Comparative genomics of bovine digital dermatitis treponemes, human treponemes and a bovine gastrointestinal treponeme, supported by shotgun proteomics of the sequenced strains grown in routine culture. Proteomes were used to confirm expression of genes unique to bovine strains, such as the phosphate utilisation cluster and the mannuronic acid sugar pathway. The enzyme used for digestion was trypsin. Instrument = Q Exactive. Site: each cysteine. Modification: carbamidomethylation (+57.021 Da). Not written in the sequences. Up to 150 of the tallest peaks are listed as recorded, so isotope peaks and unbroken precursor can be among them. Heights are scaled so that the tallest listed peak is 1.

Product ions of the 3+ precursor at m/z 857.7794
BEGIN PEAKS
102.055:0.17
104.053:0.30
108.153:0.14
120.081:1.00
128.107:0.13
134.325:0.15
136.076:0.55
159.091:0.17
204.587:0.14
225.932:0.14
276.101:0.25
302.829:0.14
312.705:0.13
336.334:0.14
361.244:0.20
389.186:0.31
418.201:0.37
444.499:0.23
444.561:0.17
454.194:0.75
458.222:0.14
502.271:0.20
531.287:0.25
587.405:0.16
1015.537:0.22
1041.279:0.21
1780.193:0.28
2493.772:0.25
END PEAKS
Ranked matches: {"M[+15.9949]QLINGNQMGELFTDYILLTLK": "60%"}
Measured neutral mass: 2570.316 Da
Peak annotations: 102.06 is Imm-E | 104.05 is Imm-M | 120.08 is Imm-F | 136.08 is Imm-Y | 276.10 is b2 | 361.24 is y3 | 389.19 is b3 | 502.27 is b4